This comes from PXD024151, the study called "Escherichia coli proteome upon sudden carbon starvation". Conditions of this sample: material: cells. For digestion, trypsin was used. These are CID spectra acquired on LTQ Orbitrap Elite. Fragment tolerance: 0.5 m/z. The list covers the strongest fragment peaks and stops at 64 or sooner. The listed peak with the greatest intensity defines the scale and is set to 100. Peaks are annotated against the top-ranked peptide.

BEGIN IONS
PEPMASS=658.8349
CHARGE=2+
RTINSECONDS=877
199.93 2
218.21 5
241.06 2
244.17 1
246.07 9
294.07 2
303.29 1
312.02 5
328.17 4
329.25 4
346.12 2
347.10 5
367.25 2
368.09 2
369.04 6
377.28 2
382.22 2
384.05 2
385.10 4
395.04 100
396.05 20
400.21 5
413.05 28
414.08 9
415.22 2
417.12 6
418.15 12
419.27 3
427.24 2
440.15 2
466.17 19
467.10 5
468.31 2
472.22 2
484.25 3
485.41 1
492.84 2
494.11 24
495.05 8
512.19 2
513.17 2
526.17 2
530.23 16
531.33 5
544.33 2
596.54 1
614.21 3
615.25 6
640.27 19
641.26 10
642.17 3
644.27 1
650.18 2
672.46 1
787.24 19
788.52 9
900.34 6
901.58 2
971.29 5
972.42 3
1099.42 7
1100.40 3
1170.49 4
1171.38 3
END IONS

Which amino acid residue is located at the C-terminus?
Lysine [K].

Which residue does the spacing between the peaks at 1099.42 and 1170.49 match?
The two peaks differ by 71.07; this matches alanine (A), residue mass 71.04.

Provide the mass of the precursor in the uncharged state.
It comes to 1315.655 Da, via (m/z − 1.00728) × 2.

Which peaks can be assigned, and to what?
{"y2": 218.21, "b3-H2O": 241.06, "y3-H2O": 328.17, "y3": 346.12, "y4-NH3": 400.21, "y4": 417.12, "y5-H2O": 512.19, "b5-H2O": 526.17, "y5": 530.23, "y5 13C": 531.33, "y11^2": 615.25, "b7": 787.24, "b8": 900.34, "b9": 971.29, "b9 13C": 972.42, "b10": 1099.42, "b10 13C": 1100.40, "b11": 1170.49, "b11 13C": 1171.38}

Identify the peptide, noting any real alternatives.
SGNREQDIAQAK (secure, 99%)

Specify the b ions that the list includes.
b7, b8, b9, b10 and b11.

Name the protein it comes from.
UPF0194 membrane protein YbhG (ybhG, Q8X7Y9), residues 174 to 185.